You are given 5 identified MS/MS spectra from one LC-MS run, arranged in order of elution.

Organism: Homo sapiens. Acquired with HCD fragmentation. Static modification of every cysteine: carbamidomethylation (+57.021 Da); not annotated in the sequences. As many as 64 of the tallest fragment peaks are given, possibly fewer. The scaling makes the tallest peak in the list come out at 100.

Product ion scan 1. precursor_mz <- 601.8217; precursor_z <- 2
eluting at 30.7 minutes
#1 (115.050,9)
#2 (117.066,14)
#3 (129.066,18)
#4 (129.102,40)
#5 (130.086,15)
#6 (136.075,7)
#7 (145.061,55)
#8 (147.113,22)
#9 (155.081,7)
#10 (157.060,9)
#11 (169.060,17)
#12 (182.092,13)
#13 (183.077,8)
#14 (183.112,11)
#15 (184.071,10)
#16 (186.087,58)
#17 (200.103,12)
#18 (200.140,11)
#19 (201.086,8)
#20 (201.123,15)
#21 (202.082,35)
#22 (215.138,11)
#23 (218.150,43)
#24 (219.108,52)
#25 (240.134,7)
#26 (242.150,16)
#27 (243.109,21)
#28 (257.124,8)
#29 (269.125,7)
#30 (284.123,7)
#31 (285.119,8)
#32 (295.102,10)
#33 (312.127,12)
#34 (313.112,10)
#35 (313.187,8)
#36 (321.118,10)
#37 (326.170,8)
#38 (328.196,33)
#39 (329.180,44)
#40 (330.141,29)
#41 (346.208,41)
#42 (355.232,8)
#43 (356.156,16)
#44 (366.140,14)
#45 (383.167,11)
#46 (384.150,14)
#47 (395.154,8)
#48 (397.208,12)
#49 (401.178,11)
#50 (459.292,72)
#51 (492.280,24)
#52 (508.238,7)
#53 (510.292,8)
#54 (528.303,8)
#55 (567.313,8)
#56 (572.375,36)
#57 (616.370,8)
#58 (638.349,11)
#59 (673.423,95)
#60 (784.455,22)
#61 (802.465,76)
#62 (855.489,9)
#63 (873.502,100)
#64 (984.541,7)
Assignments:
147.113	y1 +K
218.150	y2 +A
346.208	y3 +Q
459.292	y4 +L
572.375	y5 +L
673.423	y6 +T
802.465	y7 +E
873.502	y8 +A
145.061	b2 +SG
202.082	b3 +G
330.141	b4 +Q
401.178	b5 +A
129.102	y1-H2O
130.086	y1-NH3
200.140	y2-H2O
201.123	y2-NH3
328.196	y3-H2O
329.180	y3-NH3
784.455	y7-H2O
855.489	y8-H2O
984.541	y9-NH3
492.280	y9-H2O^2
184.071	b3-H2O
312.127	b4-H2O
313.112	b4-NH3
383.167	b5-H2O
384.150	b5-NH3
117.066	a2
115.050	internal-GG
183.077	internal-AE-H2O
186.087	internal-GQ
200.103	internal-QA
201.086	internal-AE
215.138	internal-TL
242.150	internal-LQ
243.109	internal-GGQ
257.124	internal-GQA
313.187	internal-LQA
355.232	internal-LLQ
Ranked matches:
1. SGGQAETLLQAK	almost certain, 99%
Modified residues: none
Precursor mass error: -1.2 ppm
Share of listed intensity explained: 79%
Cleavages seen: 10 of 11
Organism: Homo sapiens

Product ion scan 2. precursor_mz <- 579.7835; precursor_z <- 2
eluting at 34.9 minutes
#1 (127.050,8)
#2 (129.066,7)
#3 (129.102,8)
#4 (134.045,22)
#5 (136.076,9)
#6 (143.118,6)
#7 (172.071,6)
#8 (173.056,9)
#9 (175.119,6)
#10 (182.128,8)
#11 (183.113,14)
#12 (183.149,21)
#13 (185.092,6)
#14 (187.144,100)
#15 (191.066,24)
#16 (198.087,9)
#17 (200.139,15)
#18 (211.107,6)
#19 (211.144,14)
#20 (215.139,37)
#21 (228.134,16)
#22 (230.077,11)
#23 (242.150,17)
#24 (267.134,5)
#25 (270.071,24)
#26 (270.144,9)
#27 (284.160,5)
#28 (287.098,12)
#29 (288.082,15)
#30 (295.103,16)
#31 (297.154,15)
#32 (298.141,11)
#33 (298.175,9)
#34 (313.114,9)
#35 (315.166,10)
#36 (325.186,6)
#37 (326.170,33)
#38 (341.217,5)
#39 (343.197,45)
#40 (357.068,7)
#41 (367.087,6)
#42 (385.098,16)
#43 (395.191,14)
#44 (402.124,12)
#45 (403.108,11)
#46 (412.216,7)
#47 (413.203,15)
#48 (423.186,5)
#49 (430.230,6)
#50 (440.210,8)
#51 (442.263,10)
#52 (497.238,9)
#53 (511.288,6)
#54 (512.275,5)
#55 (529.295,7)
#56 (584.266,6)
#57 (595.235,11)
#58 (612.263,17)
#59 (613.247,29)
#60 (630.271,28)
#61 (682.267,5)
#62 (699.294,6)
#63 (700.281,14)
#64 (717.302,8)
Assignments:
134.045	y1 +D
191.066	y2 +G
630.271	y6
717.302	y7 +S
215.139	b2 +TL
343.197	b3 +Q
442.263	b4 +V
529.295	b5 +S
173.056	y2-H2O
287.098	y3-H2O
288.082	y3-NH3
402.124	y4-H2O
403.108	y4-NH3
612.263	y6-H2O
613.247	y6-NH3
699.294	y7-H2O
700.281	y7-NH3
325.186	b3-H2O
326.170	b3-NH3
511.288	b5-H2O
512.275	b5-NH3
187.144	a2
172.071	internal-NG
183.149	internal-PL-CO
185.092	internal-SP
200.139	internal-QV-CO
211.144	internal-PL
228.134	internal-QV
230.077	internal-DN
242.150	internal-LQ
284.160	internal-VSP
297.154	internal-QVS-H2O
298.175	internal-SPL
315.166	internal-QVS
341.217	internal-LQV
412.216	internal-QVSP
413.203	internal-SPLD
440.210	internal-PLDN
497.238	internal-PLDNG
Ranked matches:
1. TLQVSPLDNGD	almost certain, 99%
Modified residues: none
Precursor mass error: -3.4 ppm
Share of listed intensity explained: 74%
Cleavages seen: 6 of 10
Organism: Homo sapiens

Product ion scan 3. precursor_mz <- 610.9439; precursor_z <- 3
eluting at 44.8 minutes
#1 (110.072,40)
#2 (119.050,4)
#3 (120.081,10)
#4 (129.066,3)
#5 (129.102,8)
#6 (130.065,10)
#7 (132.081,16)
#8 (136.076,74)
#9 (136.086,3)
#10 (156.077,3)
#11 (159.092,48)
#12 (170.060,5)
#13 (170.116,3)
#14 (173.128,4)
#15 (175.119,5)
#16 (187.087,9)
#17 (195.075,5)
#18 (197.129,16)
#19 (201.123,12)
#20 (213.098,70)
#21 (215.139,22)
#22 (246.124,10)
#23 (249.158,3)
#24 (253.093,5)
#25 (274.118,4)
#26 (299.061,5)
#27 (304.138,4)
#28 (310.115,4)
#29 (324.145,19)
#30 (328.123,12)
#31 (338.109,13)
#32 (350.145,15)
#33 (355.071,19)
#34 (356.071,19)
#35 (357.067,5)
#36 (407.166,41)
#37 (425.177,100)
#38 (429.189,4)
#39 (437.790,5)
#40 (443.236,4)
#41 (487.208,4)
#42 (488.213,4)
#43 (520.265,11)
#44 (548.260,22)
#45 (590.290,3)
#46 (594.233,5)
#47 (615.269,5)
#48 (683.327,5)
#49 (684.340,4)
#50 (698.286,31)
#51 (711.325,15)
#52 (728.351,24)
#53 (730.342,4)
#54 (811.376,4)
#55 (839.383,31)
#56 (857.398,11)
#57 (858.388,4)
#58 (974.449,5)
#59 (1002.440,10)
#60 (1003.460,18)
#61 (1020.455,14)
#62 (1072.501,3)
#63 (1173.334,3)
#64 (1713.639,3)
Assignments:
213.098	y2 +HG
328.123	y3 +D
425.177	y4 +P
698.286	y6 +SW
811.376	y7 +L
974.449	y8 +Y
857.398	b6
1020.455	b7 +Y
310.115	y3-H2O
407.166	y4-H2O
548.260	b4-H2O
711.325	b5-H2O
839.383	b6-H2O
1002.440	b7-H2O
215.139	a2
173.128	internal-LS-CO
201.123	internal-LS
246.124	internal-SW-CO
253.093	internal-DH
274.118	internal-SW
324.145	internal-WH
350.145	internal-PDH
429.189	internal-HYQ
487.208	internal-WHY
615.269	internal-WHYQ
110.072	imm. H
136.076	imm. Y
159.092	imm. W
Ranked matches:
1. EIWHYQYLSWPDHG	highly likely, 90%
Modified residues: none
Precursor mass error: -3.4 ppm
Share of listed intensity explained: 70%
Cleavages seen: 6 of 13
Organism: Homo sapiens

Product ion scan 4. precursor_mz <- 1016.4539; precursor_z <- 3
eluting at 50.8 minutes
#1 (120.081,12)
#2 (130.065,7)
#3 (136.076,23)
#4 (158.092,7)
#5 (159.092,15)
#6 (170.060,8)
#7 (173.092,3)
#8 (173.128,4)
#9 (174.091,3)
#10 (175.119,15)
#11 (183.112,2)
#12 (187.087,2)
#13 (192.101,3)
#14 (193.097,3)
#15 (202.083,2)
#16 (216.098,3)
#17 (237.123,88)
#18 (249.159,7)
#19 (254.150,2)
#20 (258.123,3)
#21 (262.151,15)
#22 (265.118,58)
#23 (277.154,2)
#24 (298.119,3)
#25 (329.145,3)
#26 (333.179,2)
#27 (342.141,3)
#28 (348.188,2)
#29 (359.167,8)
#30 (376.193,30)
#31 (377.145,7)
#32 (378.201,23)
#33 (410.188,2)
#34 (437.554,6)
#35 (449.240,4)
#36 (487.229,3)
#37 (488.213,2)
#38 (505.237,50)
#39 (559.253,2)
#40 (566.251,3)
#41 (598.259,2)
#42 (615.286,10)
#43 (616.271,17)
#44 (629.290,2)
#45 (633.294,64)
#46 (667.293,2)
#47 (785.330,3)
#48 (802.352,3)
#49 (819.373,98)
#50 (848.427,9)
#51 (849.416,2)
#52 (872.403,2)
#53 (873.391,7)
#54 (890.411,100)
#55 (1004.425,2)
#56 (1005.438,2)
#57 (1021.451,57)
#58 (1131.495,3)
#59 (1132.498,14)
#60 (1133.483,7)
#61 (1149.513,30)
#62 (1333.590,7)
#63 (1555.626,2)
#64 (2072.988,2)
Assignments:
175.119	y1 +R
262.151	y2 +S
376.193	y3 +N
505.237	y4 +E
633.294	y5 +Q
819.373	y6 +W
410.188	y6^2
890.411	y7 +A
1021.451	y8 +M
1149.513	y9 +Q
158.092	y1-NH3
359.167	y3-NH3
487.229	y4-H2O
488.213	y4-NH3
615.286	y5-H2O
616.271	y5-NH3
802.352	y6-NH3
872.403	y7-H2O
873.391	y7-NH3
1004.425	y8-NH3
1131.495	y9-H2O
566.251	y9-H2O^2
173.092	internal-AT
202.083	internal-NS
216.098	internal-SQ
258.123	internal-AW
329.145	internal-VND
377.145	internal-NDF
120.081	imm. F
136.076	imm. Y
159.092	imm. W
Ranked matches:
1. [+43.0058]-YIASQGCLEATVNDFWQMAWQENSR	highly likely, 90%
Modified residues: carbamylation on the N-terminus
Precursor mass error: +2.0 ppm
Share of listed intensity explained: 67%
Cleavages seen: 9 of 24
Organism: Homo sapiens

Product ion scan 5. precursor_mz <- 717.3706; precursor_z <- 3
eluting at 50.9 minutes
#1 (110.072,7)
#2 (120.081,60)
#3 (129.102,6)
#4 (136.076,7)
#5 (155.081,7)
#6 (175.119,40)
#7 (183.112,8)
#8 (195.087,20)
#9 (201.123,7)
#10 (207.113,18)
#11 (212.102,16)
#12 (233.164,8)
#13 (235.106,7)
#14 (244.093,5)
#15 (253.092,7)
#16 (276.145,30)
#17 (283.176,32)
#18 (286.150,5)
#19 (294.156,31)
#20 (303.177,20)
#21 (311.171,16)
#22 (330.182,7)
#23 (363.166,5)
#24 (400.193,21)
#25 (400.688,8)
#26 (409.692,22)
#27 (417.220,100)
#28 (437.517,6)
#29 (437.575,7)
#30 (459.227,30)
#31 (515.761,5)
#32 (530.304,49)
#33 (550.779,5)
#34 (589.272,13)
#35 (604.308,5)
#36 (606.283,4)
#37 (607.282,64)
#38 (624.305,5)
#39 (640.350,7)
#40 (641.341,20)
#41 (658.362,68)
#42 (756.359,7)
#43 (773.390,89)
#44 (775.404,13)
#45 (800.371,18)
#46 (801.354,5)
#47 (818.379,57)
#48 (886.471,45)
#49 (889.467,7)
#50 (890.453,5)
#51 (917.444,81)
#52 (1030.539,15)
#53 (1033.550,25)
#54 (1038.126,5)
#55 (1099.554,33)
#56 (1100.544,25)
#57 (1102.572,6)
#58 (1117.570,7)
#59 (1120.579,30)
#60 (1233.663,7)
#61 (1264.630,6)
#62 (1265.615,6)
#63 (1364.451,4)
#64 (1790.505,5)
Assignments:
175.119	y1 +R
303.177	y2 +Q
417.220	y3 +N
530.304	y4 +I
658.362	y5 +Q
773.390	y6 +D
886.471	y7 +L
1033.550	y8 +F
1120.579	y9 +S
1233.663	y10 +L
195.087	b2 +HG
294.156	b3 +V
607.282	b6 +PSE
818.379	b9 +PGG
409.692	b9^2
917.444	b10 +V
459.227	b10^2
1030.539	b11 +L
1117.570	b12 +S
1264.630	b13 +F
286.150	y2-NH3
400.193	y3-NH3
641.341	y5-NH3
756.359	y6-NH3
1102.572	y9-H2O
276.145	b3-H2O
589.272	b6-H2O
800.371	b9-H2O
400.688	b9-H2O^2
1099.554	b12-H2O
155.081	internal-PG
183.112	internal-LS-H2O
201.123	internal-LS
207.113	internal-SF-CO
212.102	internal-PGG
235.106	internal-SF
244.093	internal-DQ
311.171	internal-PGGV
110.072	imm. H
120.081	imm. F
Ranked matches:
1. HGVPSEPGGVLSFLDQINQR	almost certain, 99%
Modified residues: none
Precursor mass error: -0.8 ppm
Share of listed intensity explained: 85%
Cleavages seen: 14 of 19
Organism: Homo sapiens